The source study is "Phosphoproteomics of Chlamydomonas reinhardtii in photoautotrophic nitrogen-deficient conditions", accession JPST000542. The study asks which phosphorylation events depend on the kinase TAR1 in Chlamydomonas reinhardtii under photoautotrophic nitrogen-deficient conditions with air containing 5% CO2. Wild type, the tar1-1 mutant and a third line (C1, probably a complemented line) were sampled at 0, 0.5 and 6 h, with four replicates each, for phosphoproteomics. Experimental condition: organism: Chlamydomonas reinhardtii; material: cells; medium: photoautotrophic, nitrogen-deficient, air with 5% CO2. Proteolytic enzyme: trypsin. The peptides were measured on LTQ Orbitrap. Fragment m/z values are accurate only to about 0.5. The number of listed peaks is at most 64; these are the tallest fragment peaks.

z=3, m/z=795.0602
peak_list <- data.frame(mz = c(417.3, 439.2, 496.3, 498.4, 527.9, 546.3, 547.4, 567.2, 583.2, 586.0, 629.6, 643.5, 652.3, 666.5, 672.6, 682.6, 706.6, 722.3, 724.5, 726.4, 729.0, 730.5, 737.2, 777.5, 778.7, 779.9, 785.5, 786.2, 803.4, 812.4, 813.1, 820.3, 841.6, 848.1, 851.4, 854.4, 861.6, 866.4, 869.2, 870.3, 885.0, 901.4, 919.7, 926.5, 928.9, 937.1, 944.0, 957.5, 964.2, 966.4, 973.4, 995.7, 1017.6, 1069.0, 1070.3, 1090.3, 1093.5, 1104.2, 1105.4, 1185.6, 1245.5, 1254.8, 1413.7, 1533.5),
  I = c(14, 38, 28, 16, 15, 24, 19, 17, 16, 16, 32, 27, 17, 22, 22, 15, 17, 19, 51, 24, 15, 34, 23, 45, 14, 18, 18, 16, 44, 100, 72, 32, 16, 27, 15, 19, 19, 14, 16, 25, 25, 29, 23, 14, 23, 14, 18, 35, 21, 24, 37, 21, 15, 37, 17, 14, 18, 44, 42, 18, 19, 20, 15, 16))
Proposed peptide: FLEGVTLPPPAPAPAAATDAGS(ph)PR
Confidence: high, 98%
Not ruled out: n/a
Molecular formula: C104H164N27O35P
Precursor mass error: -1.4 ppm
Explained intensity: 27%
Cleavages seen: 10 of 23
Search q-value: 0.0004
Fragment matches: 439.2 [y(3)], 496.3 [y(4)], 546.3 [b(5)], 567.2 [y(5)], 583.2 [y(12)++], 812.4 [y(17)++], 820.3 [y(18)-H3PO4++], 851.4 [b(18)++], 854.4 [y(8)], 869.2 [y(18)++], 919.7 [y(19)++], 964.2 [b(21)-H2O++], 973.4 [b(21)++], 995.7 [y(11)-H3PO4], 1093.5 [y(11)]